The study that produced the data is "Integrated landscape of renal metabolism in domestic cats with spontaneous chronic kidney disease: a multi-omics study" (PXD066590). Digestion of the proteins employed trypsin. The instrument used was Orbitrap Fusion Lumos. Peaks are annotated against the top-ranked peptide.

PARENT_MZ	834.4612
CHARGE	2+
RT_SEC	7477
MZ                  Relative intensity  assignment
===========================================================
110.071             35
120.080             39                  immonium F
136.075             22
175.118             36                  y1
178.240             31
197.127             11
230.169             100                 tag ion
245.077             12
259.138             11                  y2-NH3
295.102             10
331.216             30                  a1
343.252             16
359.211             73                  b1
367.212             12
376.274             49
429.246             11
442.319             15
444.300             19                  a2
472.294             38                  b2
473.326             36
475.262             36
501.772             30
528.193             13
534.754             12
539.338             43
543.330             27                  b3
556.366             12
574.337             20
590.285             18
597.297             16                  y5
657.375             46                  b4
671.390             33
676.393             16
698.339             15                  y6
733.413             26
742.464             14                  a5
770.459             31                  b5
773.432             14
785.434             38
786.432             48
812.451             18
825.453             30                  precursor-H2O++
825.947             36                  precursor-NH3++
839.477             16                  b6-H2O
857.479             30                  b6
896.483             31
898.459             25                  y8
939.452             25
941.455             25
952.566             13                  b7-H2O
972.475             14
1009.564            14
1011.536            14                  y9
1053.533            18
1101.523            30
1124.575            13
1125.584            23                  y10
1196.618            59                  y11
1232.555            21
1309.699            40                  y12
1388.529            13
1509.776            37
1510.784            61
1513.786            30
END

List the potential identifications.
[TMT6plex]-EIANISITSFSTR
ID confidence: very strong